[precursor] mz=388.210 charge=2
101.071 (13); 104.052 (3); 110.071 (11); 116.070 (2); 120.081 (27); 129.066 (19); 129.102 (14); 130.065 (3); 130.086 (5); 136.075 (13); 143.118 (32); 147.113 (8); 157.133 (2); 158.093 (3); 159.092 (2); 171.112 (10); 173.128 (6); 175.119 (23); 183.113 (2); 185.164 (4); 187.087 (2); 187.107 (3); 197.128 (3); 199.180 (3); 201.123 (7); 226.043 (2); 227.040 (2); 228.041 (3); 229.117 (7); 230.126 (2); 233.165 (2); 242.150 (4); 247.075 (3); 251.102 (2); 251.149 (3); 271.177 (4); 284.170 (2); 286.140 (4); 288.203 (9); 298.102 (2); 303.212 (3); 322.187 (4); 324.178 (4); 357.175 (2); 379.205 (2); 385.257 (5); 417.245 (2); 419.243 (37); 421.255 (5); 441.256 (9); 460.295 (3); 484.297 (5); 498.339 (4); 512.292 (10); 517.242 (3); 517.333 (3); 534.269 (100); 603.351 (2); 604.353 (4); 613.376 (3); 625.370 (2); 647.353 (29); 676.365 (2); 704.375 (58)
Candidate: AGLDMLR
Confidence: 0.99
Other contenders: none
PTMs: none
Chemical formula: C32H58N10O10S
Calculated mass: 774.4058 Da
Share of listed intensity explained: 66%
Backbone bonds with an ion: 6 of 6
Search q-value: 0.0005
Order taken from the database: none
Fragment assignments: 101.07 = a2; 104.05 = immonium M; 129.07 = b2; 143.12 = internal GL-CO; 158.09 = y1-NH3; 171.11 = internal GL; 175.12 = y1; 201.12 = internal LD-CO; 229.12 = internal LD; 242.15 = b3; 247.08 = internal DM; 271.18 = y2-NH3; 286.14 = internal GLD; 288.20 = y2; 324.18 = y5 2+; 357.18 = b4; 379.21 = precursor-H2O 2+; 419.24 = y3; 517.24 = y4-NH3; 534.27 = y4; 647.35 = y5; 704.38 = y6

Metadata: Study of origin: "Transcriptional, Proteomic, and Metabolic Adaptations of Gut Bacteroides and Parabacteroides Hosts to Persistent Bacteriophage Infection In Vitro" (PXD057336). The proteins had been digested by trypsin. The instrument in this experiment was Orbitrap Exploris 480; ions were fragmented by HCD.